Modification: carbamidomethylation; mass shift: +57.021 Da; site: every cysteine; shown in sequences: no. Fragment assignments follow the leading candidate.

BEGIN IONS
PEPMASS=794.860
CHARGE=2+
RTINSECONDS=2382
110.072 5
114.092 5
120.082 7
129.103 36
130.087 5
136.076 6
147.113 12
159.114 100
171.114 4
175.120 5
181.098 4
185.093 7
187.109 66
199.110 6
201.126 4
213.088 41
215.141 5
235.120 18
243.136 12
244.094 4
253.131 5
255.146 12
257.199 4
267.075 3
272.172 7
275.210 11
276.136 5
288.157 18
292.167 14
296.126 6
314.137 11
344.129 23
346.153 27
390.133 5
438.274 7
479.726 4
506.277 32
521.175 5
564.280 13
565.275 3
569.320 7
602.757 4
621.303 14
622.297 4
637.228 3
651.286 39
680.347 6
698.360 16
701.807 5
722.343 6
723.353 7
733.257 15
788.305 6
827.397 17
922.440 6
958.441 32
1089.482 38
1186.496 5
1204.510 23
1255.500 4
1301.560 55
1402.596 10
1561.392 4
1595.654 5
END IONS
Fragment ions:
mz,ion
147.113,y1 +K
275.210,y2 +K
438.274,y3 +Y
569.320,y4 +M
698.360,y5 +E
827.397,y6 +E
958.441,y7 +M
479.726,y7++
1089.482,y8 +M
1204.510,y9 +D
602.757,y9++
1301.560,y10 +P
651.286,y10++
1402.596,y11 +T
701.807,y11++
187.109,b2 +SV
288.157,b3 +T
129.103,y1-H2O
130.087,y1-NH3
257.199,y2-H2O
680.347,y5-H2O
1186.496,y9-H2O
159.114,a2
171.114,int(TP-CO)
181.098,int(TP-H2O)
185.093,int(PD-CO)
199.110,int(TP)
201.126,int(VT)
213.088,int(PD)
292.167,int(YK)
296.126,int(TPD-H2O)
314.137,int(TPD)
344.129,int(PDM)
390.133,int(MEE)
521.175,int(MMEE)
733.257,int(PDMMEE)
136.076,imm. Y
Candidate sequences:
1. SVTPDMMEEMYKK (prob. 99%)
Modifications: none
Formula: C67H109N15O23S3
Calculated mass: 1587.6983 Da
Bonds covered: 11 of 12
Taxon: Homo sapiens
Neutral mass: 1587.705 Da

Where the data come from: The sample analysed here came from Homo sapiens. The experiment used HCD for fragmentation.